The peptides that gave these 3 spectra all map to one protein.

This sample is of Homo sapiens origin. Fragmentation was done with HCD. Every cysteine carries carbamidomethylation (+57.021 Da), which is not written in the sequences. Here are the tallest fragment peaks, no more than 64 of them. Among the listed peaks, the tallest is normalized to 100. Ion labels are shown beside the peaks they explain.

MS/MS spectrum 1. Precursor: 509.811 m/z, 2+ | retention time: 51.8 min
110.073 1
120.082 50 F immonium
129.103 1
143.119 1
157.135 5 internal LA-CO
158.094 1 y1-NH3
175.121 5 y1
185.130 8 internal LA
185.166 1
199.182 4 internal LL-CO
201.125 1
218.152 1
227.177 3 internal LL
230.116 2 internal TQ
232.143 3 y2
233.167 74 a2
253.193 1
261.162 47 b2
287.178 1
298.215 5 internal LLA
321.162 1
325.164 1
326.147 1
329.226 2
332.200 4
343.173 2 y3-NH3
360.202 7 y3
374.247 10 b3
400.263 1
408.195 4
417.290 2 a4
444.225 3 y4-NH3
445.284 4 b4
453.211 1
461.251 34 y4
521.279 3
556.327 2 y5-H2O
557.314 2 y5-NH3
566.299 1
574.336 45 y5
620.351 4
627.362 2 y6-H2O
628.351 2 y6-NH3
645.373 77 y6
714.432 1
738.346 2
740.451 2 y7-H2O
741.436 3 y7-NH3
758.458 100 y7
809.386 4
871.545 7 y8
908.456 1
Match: FLLALTQGR
Conf.: very high, 99%

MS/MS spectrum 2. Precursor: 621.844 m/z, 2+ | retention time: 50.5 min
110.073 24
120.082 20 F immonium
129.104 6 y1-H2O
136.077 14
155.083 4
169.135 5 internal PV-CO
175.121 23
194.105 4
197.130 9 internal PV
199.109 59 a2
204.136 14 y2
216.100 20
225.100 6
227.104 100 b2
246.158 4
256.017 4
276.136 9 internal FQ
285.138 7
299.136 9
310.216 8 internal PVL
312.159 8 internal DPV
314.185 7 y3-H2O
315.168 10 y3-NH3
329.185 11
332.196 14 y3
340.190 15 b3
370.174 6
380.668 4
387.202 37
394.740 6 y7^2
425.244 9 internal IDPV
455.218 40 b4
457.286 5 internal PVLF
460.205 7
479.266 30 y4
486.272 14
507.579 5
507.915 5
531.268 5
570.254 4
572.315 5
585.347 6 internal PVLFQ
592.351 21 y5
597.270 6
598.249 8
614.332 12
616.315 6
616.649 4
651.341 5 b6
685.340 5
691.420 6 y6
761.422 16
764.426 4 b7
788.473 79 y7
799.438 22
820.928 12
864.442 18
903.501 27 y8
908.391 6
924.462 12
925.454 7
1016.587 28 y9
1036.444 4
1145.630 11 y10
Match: PEIDPVLFQGK
Conf.: very high, 99%

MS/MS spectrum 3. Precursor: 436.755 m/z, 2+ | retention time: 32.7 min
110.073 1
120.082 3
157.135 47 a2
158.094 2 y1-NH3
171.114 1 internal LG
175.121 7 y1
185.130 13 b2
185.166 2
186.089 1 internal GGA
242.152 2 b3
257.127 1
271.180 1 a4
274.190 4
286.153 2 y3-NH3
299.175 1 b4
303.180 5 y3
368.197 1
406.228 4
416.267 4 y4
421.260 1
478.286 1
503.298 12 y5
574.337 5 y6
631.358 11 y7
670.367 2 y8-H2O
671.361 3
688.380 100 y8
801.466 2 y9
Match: ALGGASLGAR
Conf.: very high, 99%

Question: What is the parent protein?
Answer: N-acetyl-D-glucosamine kinase (NAGK, Q9UJ70).

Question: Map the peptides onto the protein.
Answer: PEIDPVLFQGK (251-261), FLLALTQGR (283-291), ALGGASLGAR (312-321).

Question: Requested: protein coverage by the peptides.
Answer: 30 of 344 amino acid residues (9%).